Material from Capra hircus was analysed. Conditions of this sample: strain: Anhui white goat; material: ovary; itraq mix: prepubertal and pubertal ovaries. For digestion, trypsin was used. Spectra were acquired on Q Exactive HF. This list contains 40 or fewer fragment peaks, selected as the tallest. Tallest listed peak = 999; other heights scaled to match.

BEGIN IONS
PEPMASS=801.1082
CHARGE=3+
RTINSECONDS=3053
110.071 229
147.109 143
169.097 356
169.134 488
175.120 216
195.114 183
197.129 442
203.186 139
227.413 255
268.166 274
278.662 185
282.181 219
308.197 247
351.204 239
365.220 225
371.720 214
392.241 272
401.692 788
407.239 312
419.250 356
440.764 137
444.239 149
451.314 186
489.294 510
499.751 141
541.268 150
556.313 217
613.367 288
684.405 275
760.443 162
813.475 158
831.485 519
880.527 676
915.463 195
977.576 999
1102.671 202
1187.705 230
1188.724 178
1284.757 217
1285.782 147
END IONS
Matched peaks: 175.120 is y1 | 613.367 is y5 | 684.405 is y6 | 392.241 is y7^2+ | 880.527 is y8 | 440.764 is y8^2+ | 977.576 is y9 | 489.294 is y9^2+ | 1187.705 is y11 | 1284.757 is y12 | 419.250 is b1 | 556.313 is b2 | 278.662 is b2^2+ | 401.692 is b4^2+ | 915.463 is b5 | 499.751 is b6-H2O^2+ | 169.097 is AP internal | 169.134 is PV-CO internal | 195.114 is PP internal | 197.129 is PV internal | 268.166 is PVA internal | 308.197 is PPL internal | 365.220 is PPVA internal | 110.071 is H immonium
Peptide matches: {"[+304.2054]-NHMDITTPPLPPVAPEVLR": "99%"}
Mods: an iTRAQ 8-plex tag on the N-terminus
Chemical formula: C101[13C]7H177N28[15N]O30S
Intensity explained: 71%
Backbone bonds with an ion: 12 of 18
Taxon: Capra hircus
Precursor neutral mass: 2400.303 Da
Order not fixed by the main ion series: M3-D4, P9-L10, P15-L18